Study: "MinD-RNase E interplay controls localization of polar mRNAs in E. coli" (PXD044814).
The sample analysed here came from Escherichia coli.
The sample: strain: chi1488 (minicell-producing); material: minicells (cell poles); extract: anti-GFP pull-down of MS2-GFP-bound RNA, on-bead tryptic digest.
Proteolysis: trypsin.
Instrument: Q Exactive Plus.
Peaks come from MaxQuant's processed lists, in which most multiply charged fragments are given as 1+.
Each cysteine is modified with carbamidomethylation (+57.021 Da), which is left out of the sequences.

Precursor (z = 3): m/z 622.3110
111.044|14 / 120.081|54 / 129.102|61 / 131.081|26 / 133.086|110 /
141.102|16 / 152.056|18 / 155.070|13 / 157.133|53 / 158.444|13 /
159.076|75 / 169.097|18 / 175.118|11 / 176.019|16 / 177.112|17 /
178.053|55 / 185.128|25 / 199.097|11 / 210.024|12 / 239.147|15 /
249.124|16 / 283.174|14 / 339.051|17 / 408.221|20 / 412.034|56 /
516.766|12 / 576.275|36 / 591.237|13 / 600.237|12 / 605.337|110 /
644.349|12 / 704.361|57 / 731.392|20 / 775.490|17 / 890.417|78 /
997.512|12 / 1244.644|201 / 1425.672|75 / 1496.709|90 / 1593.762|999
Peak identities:
- y1, 175.118
- y6, 576.275
- y7, 704.361
- y13, 1425.672
- y14, 1496.709
- y15, 1593.762
- b2, 159.076
- a2, 131.081
- internal PA-CO, 141.102
- internal AL-CO, 157.133
- internal PA, 169.097
- internal AL, 185.128
- imm(F), 120.081
Peptide candidates:
1) SALPAGW[+31.9898]FIADKSGAGER, probability 35%